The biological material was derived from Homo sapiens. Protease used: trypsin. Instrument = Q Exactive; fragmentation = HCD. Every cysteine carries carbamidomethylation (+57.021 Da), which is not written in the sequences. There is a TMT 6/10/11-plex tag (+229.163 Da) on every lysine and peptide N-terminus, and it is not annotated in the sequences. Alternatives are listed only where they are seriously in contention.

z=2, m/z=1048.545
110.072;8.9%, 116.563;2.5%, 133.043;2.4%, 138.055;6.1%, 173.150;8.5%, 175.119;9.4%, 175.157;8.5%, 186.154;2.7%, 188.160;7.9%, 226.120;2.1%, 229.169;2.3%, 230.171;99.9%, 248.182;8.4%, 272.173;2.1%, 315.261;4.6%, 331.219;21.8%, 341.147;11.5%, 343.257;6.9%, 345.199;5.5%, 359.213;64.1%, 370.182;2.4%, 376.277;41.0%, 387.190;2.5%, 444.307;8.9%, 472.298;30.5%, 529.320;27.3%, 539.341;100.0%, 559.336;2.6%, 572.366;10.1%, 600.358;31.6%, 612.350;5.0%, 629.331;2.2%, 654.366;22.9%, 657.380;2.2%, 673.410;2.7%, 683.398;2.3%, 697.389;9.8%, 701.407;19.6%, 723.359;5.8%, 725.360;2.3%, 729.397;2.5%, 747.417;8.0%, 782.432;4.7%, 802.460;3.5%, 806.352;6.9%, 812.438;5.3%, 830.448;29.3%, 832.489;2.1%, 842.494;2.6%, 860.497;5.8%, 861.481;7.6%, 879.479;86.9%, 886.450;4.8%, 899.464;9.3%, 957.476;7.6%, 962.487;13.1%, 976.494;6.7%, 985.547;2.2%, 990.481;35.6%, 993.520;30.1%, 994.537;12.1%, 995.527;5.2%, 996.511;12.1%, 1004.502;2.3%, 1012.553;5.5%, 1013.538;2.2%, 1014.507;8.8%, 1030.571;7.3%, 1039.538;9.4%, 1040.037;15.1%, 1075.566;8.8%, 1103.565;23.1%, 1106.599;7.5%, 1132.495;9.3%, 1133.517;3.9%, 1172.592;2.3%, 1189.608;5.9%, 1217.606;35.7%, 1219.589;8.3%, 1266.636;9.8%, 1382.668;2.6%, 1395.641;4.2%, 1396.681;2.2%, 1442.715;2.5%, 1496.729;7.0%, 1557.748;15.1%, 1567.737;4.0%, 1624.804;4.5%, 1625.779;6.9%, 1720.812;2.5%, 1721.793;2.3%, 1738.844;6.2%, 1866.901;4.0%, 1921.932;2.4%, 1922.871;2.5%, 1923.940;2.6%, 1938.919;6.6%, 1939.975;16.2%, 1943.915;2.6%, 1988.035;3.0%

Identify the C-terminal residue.
K, that is, lysine.

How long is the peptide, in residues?
Number of residues: 14.

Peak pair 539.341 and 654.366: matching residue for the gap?
Subtraction gives 115.025, which matches the residue mass of aspartate (D) (115.027).

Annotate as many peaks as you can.
376.28 [y1]; 539.34 [y2]; 654.37 [y3]; 782.43 [y4]; 879.48 [y5]; 993.52 [y6]; 1106.60 [y7]; 1266.64 [y8]; 1496.73 [y10]; 1624.80 [y12]; 359.21 [b1]; 472.30 [b2]; 529.32 [b3]; 600.36 [b4]; 701.41 [b5]; 830.45 [b6]; 990.48 [b7]; 1103.57 [b8]; 1217.61 [b9]; 1442.72 [b11]; 1557.75 [b12]; 1720.81 [b13]; 976.49 [y6-NH3]; 683.40 [b5-H2O]; 812.44 [b6-H2O]; 331.22 [a1]; 444.31 [a2]; 572.37 [a4]; 673.41 [a5]; 962.49 [a7]; 1075.57 [a8]; 1189.61 [a9]; 1039.54 [prec-H2O++]; 1040.04 [prec-NH3++]; 226.12 [int. PQ]; 341.15 [int. PQD]; 133.04 [imm C(cam)]; 230.17 [intact tag]

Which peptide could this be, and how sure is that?
1. ELGATECINPQDYK [firm]